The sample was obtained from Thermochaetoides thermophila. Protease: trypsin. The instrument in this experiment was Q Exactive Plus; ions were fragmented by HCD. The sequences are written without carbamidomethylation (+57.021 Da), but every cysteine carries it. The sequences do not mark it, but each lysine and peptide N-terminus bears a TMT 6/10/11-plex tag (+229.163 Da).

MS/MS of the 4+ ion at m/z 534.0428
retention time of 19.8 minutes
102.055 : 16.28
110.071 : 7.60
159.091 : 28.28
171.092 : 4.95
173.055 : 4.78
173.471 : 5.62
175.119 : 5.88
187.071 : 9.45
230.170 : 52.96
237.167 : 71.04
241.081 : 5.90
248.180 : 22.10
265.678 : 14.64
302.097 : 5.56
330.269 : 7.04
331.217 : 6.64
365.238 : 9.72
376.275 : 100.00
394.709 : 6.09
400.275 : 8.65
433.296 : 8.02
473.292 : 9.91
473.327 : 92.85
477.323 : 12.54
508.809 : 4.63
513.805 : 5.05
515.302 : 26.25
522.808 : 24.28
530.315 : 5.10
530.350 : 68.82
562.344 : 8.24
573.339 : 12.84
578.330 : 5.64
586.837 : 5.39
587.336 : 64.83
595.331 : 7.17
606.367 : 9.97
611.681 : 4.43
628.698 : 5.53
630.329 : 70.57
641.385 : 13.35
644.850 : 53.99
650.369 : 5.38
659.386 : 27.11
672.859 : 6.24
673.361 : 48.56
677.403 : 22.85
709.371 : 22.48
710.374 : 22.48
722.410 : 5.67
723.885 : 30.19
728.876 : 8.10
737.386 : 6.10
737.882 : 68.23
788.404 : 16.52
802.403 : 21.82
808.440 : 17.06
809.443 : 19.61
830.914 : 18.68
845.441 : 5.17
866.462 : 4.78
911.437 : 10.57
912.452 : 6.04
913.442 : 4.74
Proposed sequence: GLDDWKDGEEGPK (prob. 90%)
Mods: only the fixed ones; Precursor error: +2.9 ppm; Intensity explained: 70%; Bond coverage: 10 of 12; From protein: glutamate--tRNA ligase (CTHT_0024950, G0S5P0); Residues: 608-620
Fragment annotation: 376.28: y1, 473.33: y2, 237.17: y2++, 630.33: b4, 530.35: y3, 737.88: b9++, 587.34: b6++, 644.85: b7++, 230.17: whole tag, 673.36: b8++, 159.09: immonium W, 659.39: y4, 515.30: b3, 802.40: b10++, 830.91: b11++, 102.06: immonium E, 265.68: y3++, 641.39: y4-H2O, 473.29: internal KD, 187.07: internal GE, 400.28: b2, 728.88: b9-H2O++, 578.33: b6-H2O++, 302.10: internal DGE, 650.37: y8-H2O++, 530.32: internal KDG, 173.06: internal DG